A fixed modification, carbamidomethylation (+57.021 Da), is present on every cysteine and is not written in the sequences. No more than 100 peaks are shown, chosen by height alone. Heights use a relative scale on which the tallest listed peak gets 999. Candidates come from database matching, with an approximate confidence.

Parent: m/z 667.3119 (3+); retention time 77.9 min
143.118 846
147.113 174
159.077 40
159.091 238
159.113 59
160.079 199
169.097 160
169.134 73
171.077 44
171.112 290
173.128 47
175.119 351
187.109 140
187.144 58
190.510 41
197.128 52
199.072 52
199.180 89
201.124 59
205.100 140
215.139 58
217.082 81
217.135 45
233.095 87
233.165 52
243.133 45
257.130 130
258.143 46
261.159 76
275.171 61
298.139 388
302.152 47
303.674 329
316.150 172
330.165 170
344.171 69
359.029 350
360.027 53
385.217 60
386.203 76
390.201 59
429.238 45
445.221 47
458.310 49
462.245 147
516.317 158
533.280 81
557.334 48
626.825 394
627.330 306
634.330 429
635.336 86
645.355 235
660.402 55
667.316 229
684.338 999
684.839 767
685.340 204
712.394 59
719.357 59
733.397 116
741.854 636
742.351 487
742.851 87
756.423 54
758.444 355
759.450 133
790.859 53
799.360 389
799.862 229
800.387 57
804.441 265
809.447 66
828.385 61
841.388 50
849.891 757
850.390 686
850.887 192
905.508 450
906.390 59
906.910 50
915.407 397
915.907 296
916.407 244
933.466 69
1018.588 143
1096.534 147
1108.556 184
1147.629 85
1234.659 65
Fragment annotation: 175.119 is y1 +R | 462.245 is y3 +TW | 533.280 is y4 +A | 634.330 is y5 +T | 733.397 is y6 +V | 804.441 is y7 +A | 933.466 is y8 +E | 1096.534 is y9 +Y | 626.825 is y10²⁺ +R | 684.338 is y11²⁺ +D | 741.854 is y12²⁺ +D | 799.360 is y13²⁺ +D | 849.891 is y14²⁺ +T | 915.407 is y15²⁺ +M | 171.112 is b2 +GL | 302.152 is b3 +M | 344.171 is y2-NH3 | 445.221 is y3-NH3 | 258.143 is y4-H2O²⁺ | 790.859 is y13-NH3²⁺ | 906.390 is y15-H2O²⁺ | 143.118 is a2 | 173.128 is VT-CO internal | 199.072 is TD-H2O internal | 201.124 is VT internal | 205.100 is MT-CO internal | 217.082 is TD internal | 233.095 is MT internal | 159.091 is Imm-W | 627.330 is y10²⁺ M+1 | 635.336 is y5 M+1 | 684.839 is y11²⁺ M+1 | 685.340 is y11²⁺ M+2 | 742.351 is y12²⁺ M+1 | 742.851 is y12²⁺ M+2 | 799.862 is y13²⁺ M+1 | 850.390 is y14²⁺ M+1 | 850.887 is y14²⁺ M+2 | 915.907 is y15²⁺ M+1 | 916.407 is y15²⁺ M+2
Potential peptides:
1. GLMTDDDRYEAVTATWR | 0.99
PTMs: none | Calculated mass: 1998.9105 Da | Mass error: +1.7 ppm | Intensity explained: 65% | Bonds covered: 14 of 16 | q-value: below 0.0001 | Protein match: DNA-directed RNA polymerase subunit beta' (rpoC, Q8DS47) | Protein positions: 691-707 | Stretches of unproven order: G1-L2, T15-W16

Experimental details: The sample was prepared from Streptococcus mutans serotype C. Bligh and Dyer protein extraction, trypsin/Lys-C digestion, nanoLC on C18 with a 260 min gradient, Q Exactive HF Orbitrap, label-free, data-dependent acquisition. Protein digestion was performed with trypsin. Recorded on Q Exactive HF.